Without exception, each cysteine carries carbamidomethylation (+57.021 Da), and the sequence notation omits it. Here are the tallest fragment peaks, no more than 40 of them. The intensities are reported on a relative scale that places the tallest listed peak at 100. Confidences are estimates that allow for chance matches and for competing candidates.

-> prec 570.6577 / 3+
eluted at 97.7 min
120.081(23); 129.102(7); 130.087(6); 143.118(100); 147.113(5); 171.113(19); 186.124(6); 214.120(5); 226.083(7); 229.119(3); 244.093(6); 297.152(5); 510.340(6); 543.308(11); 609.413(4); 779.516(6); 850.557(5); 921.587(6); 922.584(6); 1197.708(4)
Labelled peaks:
143.118 → a2+
120.081 → imm(F)
171.113 → b2+
129.102 → y1-H2O+
226.083 → int EN-H2O
244.093 → int EN
510.340 → y4+
779.516 → y7+
922.584 → y9+ iso1
186.124 → int NV-CO
921.587 → y9+
130.087 → y1-NH3+
147.113 → y1+
850.557 → y8+
214.120 → int NV
1197.708 → y11+
609.413 → y5+
229.119 → int VE
Candidates, best first:
  GIENVEFAAGLVHLLK, 0.99
PTMs: none
Formula: C79H128N20O22
Calculated mass: 1708.9512 Da
Bonds covered: 8 of 15
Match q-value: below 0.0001
Observed mass: 1708.951 Da
Order not shown by the fragments: G1-I2, E3-V5, E6-F7, G10-L11, H13-L15

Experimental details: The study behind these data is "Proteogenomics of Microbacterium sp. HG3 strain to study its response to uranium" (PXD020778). Derived from Microbacterium sp. Experimental condition: strain: HG3. Protease: trypsin. What were the spectra measured on? Q Exactive HF.